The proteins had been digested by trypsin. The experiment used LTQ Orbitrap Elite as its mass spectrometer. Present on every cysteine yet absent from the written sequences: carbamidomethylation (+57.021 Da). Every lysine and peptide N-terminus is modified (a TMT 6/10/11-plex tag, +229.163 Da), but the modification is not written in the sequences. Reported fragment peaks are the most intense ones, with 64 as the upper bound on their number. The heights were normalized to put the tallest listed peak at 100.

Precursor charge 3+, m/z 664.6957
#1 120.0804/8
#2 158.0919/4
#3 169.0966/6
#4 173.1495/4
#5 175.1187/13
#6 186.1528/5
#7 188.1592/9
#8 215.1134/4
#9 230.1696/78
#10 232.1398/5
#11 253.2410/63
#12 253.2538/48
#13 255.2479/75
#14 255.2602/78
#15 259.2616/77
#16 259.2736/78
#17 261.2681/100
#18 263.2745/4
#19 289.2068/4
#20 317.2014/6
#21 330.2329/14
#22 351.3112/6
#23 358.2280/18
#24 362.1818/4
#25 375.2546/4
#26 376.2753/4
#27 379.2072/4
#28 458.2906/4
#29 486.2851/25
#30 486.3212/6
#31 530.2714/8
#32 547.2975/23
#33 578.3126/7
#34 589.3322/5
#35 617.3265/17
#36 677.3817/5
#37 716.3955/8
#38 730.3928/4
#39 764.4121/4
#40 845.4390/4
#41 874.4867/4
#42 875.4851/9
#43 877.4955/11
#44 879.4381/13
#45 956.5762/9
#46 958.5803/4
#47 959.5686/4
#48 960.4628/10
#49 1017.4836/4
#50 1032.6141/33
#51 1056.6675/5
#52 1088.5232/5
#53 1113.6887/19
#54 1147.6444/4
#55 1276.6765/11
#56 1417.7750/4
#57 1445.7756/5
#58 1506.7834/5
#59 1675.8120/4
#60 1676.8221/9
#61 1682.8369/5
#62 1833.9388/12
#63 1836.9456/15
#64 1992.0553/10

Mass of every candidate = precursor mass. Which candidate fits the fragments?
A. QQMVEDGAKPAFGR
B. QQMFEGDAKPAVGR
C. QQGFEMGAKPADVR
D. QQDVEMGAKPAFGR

Pick A, QQMVEDGAKPAFGR. Count of matched b and y ions: 17 for A, 6 for B, 4 for C and 12 for D.

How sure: 99%
Matched peaks: 175.12 is y1 | 232.14 is y2 | 379.21 is y3 | 547.30 is y5 | 1032.61 is y8 | 1147.64 is y9 | 1276.68 is y10 | 1506.78 is y12 | 358.23 is b1 | 486.29 is b2 | 617.33 is b3 | 716.40 is b4 | 845.44 is b5 | 960.46 is b6 | 1017.48 is b7 | 1088.52 is b8 | 1445.78 is b9 | 158.09 is y1-NH3 | 215.11 is y2-NH3 | 362.18 is y3-NH3 | 530.27 is y5-NH3 | 330.23 is a1 | 458.29 is a2 | 589.33 is a3 | 1417.78 is a9 | 486.32 is internal GAK | 120.08 is immonium F | 230.17 is cleaved tag